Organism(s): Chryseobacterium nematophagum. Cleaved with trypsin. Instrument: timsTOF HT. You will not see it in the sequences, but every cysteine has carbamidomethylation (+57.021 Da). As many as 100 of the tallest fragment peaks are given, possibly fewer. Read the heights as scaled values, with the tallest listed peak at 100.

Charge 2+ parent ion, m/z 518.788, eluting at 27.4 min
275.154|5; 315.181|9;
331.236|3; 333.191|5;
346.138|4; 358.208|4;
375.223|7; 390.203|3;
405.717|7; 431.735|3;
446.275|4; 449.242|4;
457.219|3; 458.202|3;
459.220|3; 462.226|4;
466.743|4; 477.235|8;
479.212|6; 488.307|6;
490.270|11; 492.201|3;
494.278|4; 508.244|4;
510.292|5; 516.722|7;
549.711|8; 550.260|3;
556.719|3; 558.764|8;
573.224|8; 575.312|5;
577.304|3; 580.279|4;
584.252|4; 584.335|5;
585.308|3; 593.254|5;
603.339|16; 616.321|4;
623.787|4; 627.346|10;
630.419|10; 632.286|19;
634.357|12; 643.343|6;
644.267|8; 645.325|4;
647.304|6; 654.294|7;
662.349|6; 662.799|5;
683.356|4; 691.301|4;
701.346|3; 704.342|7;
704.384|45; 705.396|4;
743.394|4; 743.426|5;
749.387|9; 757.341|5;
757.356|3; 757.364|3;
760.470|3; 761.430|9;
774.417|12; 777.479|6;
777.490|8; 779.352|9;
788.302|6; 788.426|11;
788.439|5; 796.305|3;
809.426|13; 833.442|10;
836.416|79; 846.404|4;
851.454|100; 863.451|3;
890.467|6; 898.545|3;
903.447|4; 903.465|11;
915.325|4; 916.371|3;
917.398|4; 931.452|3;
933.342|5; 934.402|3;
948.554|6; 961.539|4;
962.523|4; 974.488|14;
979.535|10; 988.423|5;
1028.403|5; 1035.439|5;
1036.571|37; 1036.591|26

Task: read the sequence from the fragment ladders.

The precursor sits at m/z 518.788 with charge 2+, so the neutral mass is 1035.561 Da.

y series, reading in from the C-terminus, initial value water plus a proton (19.018):
y? 375.223: +356.205 = a gap of unknown composition
y? 488.307: +113.084 = L/I
y? 603.339: +115.032 = D
y? 704.384: +101.045 = T
y? 851.454: +147.070 = F
y? 979.535: +128.081 = K
How far from the last y ion to MH+? 57.03 = G

b series from the N-terminal end, starting value H+ (1.007):
b? 333.191: +332.184 = a gap of unknown composition
b? 662.349: +329.158 = a gap of unknown composition
b? 761.430: +99.081 = V
b? 890.467: +129.037 = E
Remaining mass between the last b ion and MH+ - H2O: 128.09 = K

Match = GKFTDLVEK, mass (calc.) = 1035.560 Da. Telling L from I takes more than these masses.

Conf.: confident, 99%
Peaks accounted for: y3 at 375.223, y4 at 488.307, y5 at 603.339, y6 at 704.384, y7 at 851.454, y8 at 979.535, y8 2+ at 490.270, b3 at 333.191, b6 at 662.349, b7 at 761.430, b8 at 890.467, y7-H2O at 833.442, y8-H2O at 961.539, y8-NH3 at 962.523, b3-H2O at 315.181, b6-NH3 at 645.325, parent at 1036.571, int. FTDL at 477.235
Likely also present: TVSDYINPK, 2+, precursor 518.77. Ions: y3 at 358.208, y5 at 634.357, y6 at 749.387, y7 at 836.416